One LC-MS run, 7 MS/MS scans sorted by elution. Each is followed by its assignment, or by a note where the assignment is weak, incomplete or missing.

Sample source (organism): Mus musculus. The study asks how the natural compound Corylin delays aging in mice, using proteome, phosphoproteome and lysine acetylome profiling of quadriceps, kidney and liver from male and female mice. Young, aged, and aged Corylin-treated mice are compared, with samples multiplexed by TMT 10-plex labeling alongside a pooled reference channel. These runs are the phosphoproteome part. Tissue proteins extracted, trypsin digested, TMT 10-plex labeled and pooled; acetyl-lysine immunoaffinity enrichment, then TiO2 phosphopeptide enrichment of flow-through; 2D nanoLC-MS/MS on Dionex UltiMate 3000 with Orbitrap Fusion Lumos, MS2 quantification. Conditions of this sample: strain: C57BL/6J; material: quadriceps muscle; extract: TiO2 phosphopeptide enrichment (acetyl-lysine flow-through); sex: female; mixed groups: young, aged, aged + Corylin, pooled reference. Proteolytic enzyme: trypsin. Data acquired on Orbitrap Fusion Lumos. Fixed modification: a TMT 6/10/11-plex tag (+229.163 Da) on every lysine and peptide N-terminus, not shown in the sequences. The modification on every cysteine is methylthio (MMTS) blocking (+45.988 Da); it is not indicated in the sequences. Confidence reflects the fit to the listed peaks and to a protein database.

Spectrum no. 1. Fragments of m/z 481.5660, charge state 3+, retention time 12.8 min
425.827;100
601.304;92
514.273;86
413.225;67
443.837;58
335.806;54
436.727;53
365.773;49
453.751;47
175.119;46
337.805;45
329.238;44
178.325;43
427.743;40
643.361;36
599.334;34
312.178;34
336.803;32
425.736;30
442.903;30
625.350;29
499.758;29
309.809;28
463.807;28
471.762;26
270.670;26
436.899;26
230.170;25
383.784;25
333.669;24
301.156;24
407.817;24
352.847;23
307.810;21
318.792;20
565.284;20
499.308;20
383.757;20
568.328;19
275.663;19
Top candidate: VT[Phospho]SSGTSTTHR
Confidence in the match: unlikely, 35%
Other possibilities: VTS[Phospho]SGTSTTHR (unlikely, 30%); VTSS[Phospho]GTSTTHR (unlikely, 25%); VTSSGT[Phospho]STTHR (unlikely, 10%)
Precursor neutral mass: 1441.676 Da
Peak identities (first sequence):
y1+	175.119
cleaved tag	230.170
y5++	301.156
y2+	312.178
b1+	329.238
y3+	413.225
b3-H3PO4+	499.308
y4+	514.273
y5+	601.304
b5-H3PO4+	643.361

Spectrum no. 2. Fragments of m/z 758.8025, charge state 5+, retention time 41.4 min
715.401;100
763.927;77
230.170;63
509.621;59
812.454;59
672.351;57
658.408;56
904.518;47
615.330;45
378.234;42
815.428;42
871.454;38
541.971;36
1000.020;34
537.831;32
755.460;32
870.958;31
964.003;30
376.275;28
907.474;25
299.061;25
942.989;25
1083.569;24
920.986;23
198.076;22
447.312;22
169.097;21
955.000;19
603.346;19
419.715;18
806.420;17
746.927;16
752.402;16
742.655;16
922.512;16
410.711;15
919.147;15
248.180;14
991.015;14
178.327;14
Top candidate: AAAGDGPSASEKEPSAPATEKDLS[Phospho]PPNAK
Confidence in the match: probable, 85%
Other possibilities: AAAGDGPSASEKEPSAPAT[Phospho]EKDLSPPNAK (unlikely, 5%)
Protein match: Myosin light chain kinase 2, skeletal/cardiac muscle (Mylk2, Q8VCR8)
Precursor neutral mass: 3788.976 Da
Stretches of unproven order: A1-D5, P7-E13, P14-S15, P17-D22, L23-S24, P26-N27
Peak identities (first sequence):
cleaved tag	230.170
y1+	376.275
y5++	378.234
y2+	447.312
b5+	615.330
y4+	658.408
b6+	672.351
y5+	755.460
b13-H2O++	806.420
b13++	815.428
y13-H3PO4++	904.518
b15++	907.474
b22+++	919.147
b16++	942.989

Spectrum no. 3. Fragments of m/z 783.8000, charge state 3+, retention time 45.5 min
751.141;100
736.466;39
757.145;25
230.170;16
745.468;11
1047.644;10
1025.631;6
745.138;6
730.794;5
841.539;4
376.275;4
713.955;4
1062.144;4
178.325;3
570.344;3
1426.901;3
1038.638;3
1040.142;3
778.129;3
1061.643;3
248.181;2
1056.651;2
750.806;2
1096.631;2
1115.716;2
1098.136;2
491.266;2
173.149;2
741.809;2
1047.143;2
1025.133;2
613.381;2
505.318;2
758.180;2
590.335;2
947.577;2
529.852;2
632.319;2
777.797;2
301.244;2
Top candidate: VGTT[Phospho]RVPLTGPVKEK
Confidence in the match: likely, 65%
Other possibilities: VGT[Phospho]TRVPLTGPVKEK (unlikely, 25%)
Protein match: Sarcoplasmic/endoplasmic reticulum calcium ATPase 1 (Atp2a1, Q8R429)
Precursor neutral mass: 2348.378 Da
Peak identities (first sequence):
cleaved tag	230.170
a1+	301.244
y1+	376.275
y2+	505.318
y5++	529.852
b4-H3PO4+	570.344
y9++	713.955
parent-H3PO4+++	751.141
parent-H2O+++	777.797
parent-NH3+++	778.129
y11++	841.539
y6+	1115.716
y9+	1426.901

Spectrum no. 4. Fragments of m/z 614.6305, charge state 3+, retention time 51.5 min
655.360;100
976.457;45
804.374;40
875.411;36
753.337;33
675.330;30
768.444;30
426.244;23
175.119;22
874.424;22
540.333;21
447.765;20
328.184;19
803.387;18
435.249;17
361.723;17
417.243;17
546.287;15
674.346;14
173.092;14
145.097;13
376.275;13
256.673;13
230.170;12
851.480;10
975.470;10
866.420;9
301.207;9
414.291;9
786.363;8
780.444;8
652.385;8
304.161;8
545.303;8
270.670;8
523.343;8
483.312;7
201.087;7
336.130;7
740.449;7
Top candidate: AIS[Phospho]GDLTAEEELER
Confidence in the match: confident, 99%
Other possibilities: -
Protein match: Voltage-dependent L-type calcium channel subunit alpha-1S (Cacna1s, Q02789)
Precursor neutral mass: 1840.870 Da
Stretches of unproven order: S3-D5
Peak identities:
internal TA-CO	145.097
internal TA	173.092
y1+	175.119
internal AE	201.087
cleaved tag	230.170
b1+	301.207
y2+	304.161
b2+	414.291
y3+	417.243
b3-H3PO4+	483.312
b4-H3PO4+	540.333
y4+	546.287
b5-H3PO4+	655.360
y5+	675.330
b5+	753.337
b6-H3PO4+	768.444
y6-H2O+	786.363
y6+	804.374
b6+	866.420
y7+	875.411
y8+	976.457

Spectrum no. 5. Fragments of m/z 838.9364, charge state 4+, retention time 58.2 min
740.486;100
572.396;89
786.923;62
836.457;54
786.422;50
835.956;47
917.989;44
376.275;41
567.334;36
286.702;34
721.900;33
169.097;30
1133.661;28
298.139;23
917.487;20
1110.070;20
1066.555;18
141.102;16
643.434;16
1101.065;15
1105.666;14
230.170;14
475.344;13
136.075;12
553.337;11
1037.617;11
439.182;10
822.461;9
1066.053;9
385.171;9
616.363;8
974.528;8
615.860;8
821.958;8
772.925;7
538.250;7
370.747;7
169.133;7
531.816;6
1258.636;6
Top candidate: GPARPSLPGAPPDEVYLSDS[Phospho]PAEPAPVK
Confidence in the match: possible, 45%
Other possibilities: GPARPSLPGAPPDEVYLS[Phospho]DSPAEPAPVK (possible, 40%)
Protein match: Synaptopodin 2-like protein (Synpo2l, Q8BWB1)
Precursor neutral mass: 3351.716 Da
Peak identities (first sequence):
immonium Y	136.075
internal PA-CO	141.102
internal PA	169.097
cleaved tag	230.170
y3++	286.702
internal PAE	298.139
y5++	370.747
y1+	376.275
internal PPDE	439.182
y2+	475.344
b9++	531.816
internal PPDEV	538.250
b10++	567.334
y3+	572.396
b11++	615.860
b11++ M+1	616.363
y4+	643.434
b13++	721.900
y5+	740.486
b14++	786.422
b14++ M+1	786.923
b15++	835.956
b15++ M+1	836.457
b16++	917.487
b16++ M+1	917.989
y8+	1037.617
b19-H2O++	1066.053
b19-NH3++	1066.555
a10+	1105.666
b10+	1133.661

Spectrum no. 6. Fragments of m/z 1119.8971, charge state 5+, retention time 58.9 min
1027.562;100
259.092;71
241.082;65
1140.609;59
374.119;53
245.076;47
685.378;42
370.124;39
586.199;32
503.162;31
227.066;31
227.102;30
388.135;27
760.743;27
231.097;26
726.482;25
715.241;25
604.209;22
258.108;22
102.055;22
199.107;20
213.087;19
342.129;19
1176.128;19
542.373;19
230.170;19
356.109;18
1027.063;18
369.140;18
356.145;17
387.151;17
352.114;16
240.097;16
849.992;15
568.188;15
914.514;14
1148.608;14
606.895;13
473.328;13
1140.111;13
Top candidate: M[Oxidation]S[Phospho]DEETEQVEEQYEEEEEAQEEEVQEEEEVQEEEKPRPK
Confidence in the match: possible, 40%
Other possibilities: M[Oxidation]SDEET[Phospho]EQVEEQYEEEEEAQEEEVQEEEEVQEEEKPRPK (unlikely, 10%); M[Oxidation]SDEETEQVEEQY[Phospho]EEEEEAQEEEVQEEEEVQEEEKPRPK (unlikely, 5%)
Precursor neutral mass: 5594.449 Da
Peak identities (first sequence):
immonium E	102.055
cleaved tag	230.170
y2+	473.328
y5++	542.373
y6++	606.895
y4+	726.482

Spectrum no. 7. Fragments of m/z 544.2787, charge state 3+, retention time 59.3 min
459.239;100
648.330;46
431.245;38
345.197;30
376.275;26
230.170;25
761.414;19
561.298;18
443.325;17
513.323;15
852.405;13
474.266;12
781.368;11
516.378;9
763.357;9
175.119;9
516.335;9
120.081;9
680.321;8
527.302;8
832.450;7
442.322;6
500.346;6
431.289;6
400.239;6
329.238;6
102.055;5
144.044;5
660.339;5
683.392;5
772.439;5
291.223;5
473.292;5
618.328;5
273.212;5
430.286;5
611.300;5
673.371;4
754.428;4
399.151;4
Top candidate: TS[Phospho]LSTALSSGLER
Confidence in the match: possible, 60%
Other possibilities: T[Phospho]SLSTALSSGLER (possible, 40%)
Protein match: Rab11 family-interacting protein 5 (Rab11fip5, Q8R361)
Precursor neutral mass: 1629.814 Da
Peak identities (first sequence):
immonium E	102.055
y1+	175.119
cleaved tag	230.170
b2-H3PO4+	400.239
y4+	474.266
b3-H3PO4+	513.323
y5+	561.298
b3+	611.300
y6+	648.330
b4-H2O+	680.321
y7+	761.414
b6-H3PO4+	772.439
b5-H2O+	781.368
y8+	832.450
b6-H2O+	852.405